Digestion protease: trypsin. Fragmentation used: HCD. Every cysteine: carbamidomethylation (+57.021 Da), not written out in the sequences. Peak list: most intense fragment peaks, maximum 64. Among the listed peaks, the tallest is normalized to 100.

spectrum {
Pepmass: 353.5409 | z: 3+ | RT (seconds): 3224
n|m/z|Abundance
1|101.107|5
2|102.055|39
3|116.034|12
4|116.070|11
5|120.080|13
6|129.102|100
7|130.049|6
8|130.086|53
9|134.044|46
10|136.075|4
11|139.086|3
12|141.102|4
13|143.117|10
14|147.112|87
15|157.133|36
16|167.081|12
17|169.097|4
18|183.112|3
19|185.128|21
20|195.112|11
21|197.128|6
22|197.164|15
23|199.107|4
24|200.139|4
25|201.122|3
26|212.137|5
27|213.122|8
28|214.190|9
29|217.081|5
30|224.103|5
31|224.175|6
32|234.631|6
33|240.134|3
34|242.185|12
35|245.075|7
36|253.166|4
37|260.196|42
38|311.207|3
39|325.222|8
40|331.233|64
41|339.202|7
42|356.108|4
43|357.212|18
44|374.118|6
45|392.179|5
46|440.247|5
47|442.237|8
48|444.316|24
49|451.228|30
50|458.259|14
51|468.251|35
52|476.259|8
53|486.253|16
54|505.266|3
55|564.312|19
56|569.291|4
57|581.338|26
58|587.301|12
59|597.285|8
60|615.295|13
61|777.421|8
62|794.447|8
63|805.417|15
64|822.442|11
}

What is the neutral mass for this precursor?
1057.601 Da, where the mass equals 3 times (m/z − 1.00728).

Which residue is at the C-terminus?
K, lysine.

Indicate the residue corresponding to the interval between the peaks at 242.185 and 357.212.
The difference is 115.027, which corresponds to aspartate (D), residue mass 115.027.

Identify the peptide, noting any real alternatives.
1. KIDEELALK, 99%

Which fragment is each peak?
147.112 [y1], 260.196 [y2], 331.233 [y3], 444.316 [y4], 242.185 [b2], 357.212 [b3], 486.253 [b4], 615.295 [b5], 129.102 [y1-H2O], 130.086 [y1-NH3], 224.175 [b2-H2O], 339.202 [b3-H2O], 597.285 [b5-H2O], 101.107 [a1], 214.190 [a2], 458.259 [a4], 587.301 [a5], 356.108 [int(DEE-H2O)], 374.118 [int(DEE)], 102.055 [imm. E]

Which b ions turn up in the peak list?
b2, b3, b4 and b5.

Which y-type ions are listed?
y1, y2, y3 and y4.

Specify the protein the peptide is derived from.
Small ribosomal subunit protein bS16 (rpsP, P21474), residues 50 to 58.

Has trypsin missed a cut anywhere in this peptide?
Count: 1. Location: after K1.